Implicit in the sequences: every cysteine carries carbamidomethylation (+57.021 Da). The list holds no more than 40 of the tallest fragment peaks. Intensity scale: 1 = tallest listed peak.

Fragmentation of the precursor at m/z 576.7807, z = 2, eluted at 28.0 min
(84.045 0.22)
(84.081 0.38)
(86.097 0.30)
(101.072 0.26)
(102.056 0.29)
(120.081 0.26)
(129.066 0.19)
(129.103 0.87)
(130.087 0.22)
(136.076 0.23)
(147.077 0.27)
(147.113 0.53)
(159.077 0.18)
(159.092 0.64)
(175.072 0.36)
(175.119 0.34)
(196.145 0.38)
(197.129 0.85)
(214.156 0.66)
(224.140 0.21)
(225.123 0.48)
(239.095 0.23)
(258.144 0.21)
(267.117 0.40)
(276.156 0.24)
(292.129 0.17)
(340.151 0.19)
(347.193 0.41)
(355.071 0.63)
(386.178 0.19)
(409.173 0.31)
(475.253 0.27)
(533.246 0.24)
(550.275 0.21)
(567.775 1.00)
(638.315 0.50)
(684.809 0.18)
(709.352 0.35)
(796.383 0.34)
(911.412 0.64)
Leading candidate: QLDSAYQAEK [99%]
Modifications: none | Molecular formula: C49H77N13O19 | Theoretical neutral mass: 1151.5459 Da | Mass error: +0.8 ppm | Explained intensity: 62% | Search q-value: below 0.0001 | From protein: Soluble NSF Attachment Protein (SNAP) Receptor (SNARE) (SNR14, D8LE18) | Position in protein: 95-104 | Organism: Ectocarpus siliculosus
Peaks accounted for: 84.05 -> imm. E-H2O; 84.08 -> imm. K-NH3; 86.10 -> imm. L/I; 101.07 -> a1; 102.06 -> imm. E; 129.10 -> y1-H2O; 130.09 -> y1-NH3; 136.08 -> imm. Y; 147.11 -> y1; 159.08 -> internal SA; 214.16 -> a2; 224.14 -> b2-H2O; 225.12 -> b2-NH3; 258.14 -> y2-H2O; 276.16 -> y2; 292.13 -> internal YQ; 340.15 -> b3-NH3; 347.19 -> y3; 475.25 -> y4; 567.78 -> precursor-H2O++; 638.32 -> y5; 709.35 -> y6; 796.38 -> y7; 911.41 -> y8

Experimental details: The sample was prepared from Ectocarpus siliculosus. The sample: strain: Ec32; material: histones from isolated nuclei; extract: acid-extracted histones, SDS-PAGE gel band, protease digest. Enzymatic digestion was performed using trypsin. The measurements used Q Exactive HF-X as the mass spectrometer and HCD for fragmentation.